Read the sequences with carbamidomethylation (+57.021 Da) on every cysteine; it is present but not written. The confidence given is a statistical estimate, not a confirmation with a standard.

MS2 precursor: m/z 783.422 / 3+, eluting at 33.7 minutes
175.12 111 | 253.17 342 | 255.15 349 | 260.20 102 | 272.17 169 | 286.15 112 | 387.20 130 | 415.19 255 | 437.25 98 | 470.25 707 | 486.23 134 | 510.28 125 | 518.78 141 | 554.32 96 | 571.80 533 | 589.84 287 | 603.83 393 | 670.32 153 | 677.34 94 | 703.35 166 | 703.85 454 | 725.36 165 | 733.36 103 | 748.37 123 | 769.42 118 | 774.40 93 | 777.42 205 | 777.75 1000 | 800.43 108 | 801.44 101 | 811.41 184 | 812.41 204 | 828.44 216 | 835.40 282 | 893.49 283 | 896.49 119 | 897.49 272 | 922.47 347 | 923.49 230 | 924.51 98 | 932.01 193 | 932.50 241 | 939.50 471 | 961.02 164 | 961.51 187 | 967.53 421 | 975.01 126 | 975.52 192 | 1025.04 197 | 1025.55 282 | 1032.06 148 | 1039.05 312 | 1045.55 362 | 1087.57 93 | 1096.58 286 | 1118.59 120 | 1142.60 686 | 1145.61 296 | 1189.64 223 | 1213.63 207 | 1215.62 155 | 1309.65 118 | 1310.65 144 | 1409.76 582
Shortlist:
1. REEAPSLRPVAPPISAGGYQPR (confident, 99%)
Calculated mass: 2347.2397 Da | Intensity explained: 65% | Bond coverage: 17 of 21 | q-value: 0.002 | Residues the ladder does not order: P5-S6, L7-R8, P13-I14
Fragment ions:
y(1) 175.12
y(2)-NH3 255.15
y(2) 272.17
b(2) 286.15
a(3) 387.20
b(3) 415.19
b(8)^2 470.25
b(4) 486.23
b(9)^2 518.78
y(11)^2 571.80
b(11)^2 603.83
b(6) 670.32
y(6) 677.34
y(7) 748.37
precursor-H2O^3 777.42
precursor-NH3^3 777.75
y(8) 835.40
b(18)^2 893.49
b(8)-NH3 922.47
y(18)^2 932.01
b(8) 939.50
y(19)^2 967.53
b(19)^2 975.01
b(19)^2 iso1 975.52
y(20)^2 1032.06
b(20)^2 1039.05
y(10) 1045.55
b(21)^2 1087.57
y(21)^2 1096.58
b(10)-NH3 1118.59
y(11) 1142.60
b(11)-NH3 1189.64
y(12) 1213.63
y(14) 1409.76

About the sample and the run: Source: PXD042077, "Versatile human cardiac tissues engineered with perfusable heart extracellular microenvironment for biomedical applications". Derived from Sus scrofa domesticus. Sample details: material: decellularized heart extracellular matrix hydrogel. Cleaved with trypsin. Acquisition: HCD on Q Exactive HF.